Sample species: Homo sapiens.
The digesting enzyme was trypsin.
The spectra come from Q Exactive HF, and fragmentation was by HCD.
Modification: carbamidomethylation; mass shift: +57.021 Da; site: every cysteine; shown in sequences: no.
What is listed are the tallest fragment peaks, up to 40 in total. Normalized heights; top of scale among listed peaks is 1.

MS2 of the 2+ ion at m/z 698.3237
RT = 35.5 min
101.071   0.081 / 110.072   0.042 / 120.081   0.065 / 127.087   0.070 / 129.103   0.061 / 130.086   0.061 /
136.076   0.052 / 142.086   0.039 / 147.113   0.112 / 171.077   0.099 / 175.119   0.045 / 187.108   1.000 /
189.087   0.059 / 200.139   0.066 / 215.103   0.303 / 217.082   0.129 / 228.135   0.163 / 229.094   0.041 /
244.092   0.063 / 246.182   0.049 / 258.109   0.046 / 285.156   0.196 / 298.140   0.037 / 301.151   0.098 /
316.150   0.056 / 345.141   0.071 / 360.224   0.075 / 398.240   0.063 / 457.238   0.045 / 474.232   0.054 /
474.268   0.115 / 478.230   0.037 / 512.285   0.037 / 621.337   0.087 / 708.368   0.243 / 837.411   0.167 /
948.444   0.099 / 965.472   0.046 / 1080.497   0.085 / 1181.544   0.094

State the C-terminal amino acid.
Lysine (K)

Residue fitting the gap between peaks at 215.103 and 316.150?
The gap comes to 101.047. The residue that fits is threonine (T), residue mass 101.048.

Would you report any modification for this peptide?
No modification to report.

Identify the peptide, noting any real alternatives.
DVTDQESFNNVK - very strong, 99%

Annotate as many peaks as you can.
101.071 -> imm(Q); 120.081 -> imm(F); 129.103 -> y1-H2O; 130.086 -> y1-NH3; 147.113 -> y1; 187.108 -> a2; 189.087 -> internal-TD-CO; 215.103 -> b2; 217.082 -> internal-TD; 229.094 -> internal-NN; 244.092 -> internal-DQ; 246.182 -> y2; 258.109 -> internal-QE; 298.140 -> b3-H2O; 316.150 -> b3; 345.141 -> internal-TDQ; 360.224 -> y3; 457.238 -> y4-NH3; 474.232 -> y8-H2O^2; 474.268 -> y4; 621.337 -> y5; 708.368 -> y6; 837.411 -> y7; 948.444 -> y8-NH3; 965.472 -> y8; 1080.497 -> y9; 1181.544 -> y10

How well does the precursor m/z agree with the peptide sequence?
The theoretical value, m/z 698.3230, yields a relative error of +1.0 ppm.

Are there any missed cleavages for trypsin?
Count: 0.

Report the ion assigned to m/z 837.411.
For m/z 837.411, the assignment is y7: the last 7 residues (ESFNNVK), charge 1+.